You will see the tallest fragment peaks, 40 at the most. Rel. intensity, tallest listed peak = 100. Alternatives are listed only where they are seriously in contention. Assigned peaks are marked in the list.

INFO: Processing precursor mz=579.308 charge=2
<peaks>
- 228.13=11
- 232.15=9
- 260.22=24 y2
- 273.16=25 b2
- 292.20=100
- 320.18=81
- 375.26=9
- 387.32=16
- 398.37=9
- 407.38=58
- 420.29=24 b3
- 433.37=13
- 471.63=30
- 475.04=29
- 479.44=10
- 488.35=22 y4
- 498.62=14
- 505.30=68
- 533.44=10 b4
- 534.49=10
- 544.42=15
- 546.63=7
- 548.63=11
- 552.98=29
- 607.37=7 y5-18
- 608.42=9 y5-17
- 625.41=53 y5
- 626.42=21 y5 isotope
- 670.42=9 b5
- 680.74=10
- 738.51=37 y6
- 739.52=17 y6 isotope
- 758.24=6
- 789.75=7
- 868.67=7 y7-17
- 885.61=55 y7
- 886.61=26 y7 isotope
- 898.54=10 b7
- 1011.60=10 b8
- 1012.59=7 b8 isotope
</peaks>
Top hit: [Carbamidomethyl]-SQFIHNNLK, more likely than not
Precursor neutral mass: 1156.601 Da

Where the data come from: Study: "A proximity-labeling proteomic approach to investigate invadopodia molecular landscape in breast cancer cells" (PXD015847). Sample from Homo sapiens. Recorded for this sample: strain: MDA-MB-231; material: cells; extract: avidin pulldown of biotinylated proteins. Proteolysis was carried out with trypsin. Mass spectrometer: LTQ Orbitrap Velos. Low-resolution MS/MS; allow 0.5 m/z on fragment masses.